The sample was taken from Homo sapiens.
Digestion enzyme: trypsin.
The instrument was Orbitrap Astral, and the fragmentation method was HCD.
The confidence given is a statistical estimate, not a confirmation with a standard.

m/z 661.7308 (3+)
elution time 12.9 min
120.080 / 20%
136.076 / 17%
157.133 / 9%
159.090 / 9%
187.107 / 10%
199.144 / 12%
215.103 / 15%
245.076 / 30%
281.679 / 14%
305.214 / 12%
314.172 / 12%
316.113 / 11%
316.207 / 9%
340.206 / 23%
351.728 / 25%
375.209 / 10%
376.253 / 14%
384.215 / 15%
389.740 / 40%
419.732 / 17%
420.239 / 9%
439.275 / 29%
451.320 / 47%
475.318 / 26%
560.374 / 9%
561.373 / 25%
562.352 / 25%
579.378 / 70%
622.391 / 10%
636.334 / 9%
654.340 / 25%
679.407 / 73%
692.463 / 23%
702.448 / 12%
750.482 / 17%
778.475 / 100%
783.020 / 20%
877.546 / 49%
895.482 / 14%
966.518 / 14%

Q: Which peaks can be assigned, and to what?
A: y1 at 451.32, y2 at 579.38, y3 at 692.46, b1 at 376.25, b2 at 475.32, b3 at 622.39, b4 at 679.41, b5 at 778.48, b6 at 877.55, y2-NH3 at 562.35, y2-NH3++ at 281.68, a5 at 750.48, int. VD-CO at 187.11, int. VV at 199.14, int. VD at 215.10, int. DE at 245.08, int. VVD at 314.17, int. DEA at 316.11, Imm-F at 120.08, tag ion at 305.21

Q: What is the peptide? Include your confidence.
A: (+304.21)-AVFGVVVDEAIQK(+304.21)
Confidence: very strong, 99%
Lower-ranked matches: -